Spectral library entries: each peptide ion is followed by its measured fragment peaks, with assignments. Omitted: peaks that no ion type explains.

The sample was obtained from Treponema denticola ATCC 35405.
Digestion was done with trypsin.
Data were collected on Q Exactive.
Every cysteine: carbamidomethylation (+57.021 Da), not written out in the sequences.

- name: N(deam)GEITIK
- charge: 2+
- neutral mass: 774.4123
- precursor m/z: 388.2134
129.102[81] (y1-H2O)
130.086[64] (y1-NH3)
145.061[38] (a2)
147.113[100] (y1)
155.045[4] (b2-H2O)
159.077[20] (internal GE-CO)
173.056[32] (b2)
187.072[14] (internal GE)
187.144[46] (internal IT-CO)
197.128[30] (internal IT-H2O)
215.139[31] (internal IT)
225.123[5] (internal EI-H2O)
242.187[7] (y2-H2O)
243.134[6] (internal EI)
260.197[43] (y2)
274.103[5] (a3)
284.087[5] (b3-H2O)
300.155[5] (internal GEI)
302.098[27] (b3)
326.171[16] (internal EIT-H2O)
344.180[8] (internal EIT)
361.244[45] (y3)
401.203[10] (internal GEIT)
456.317[4] (y4-H2O)
474.330[30] (y4)
585.360[8] (y5-H2O)
603.367[8] (y5)
642.385[5] (y6-H2O)
660.393[26] (y6)
$$$$
Estimated confidence: almost certain, 99%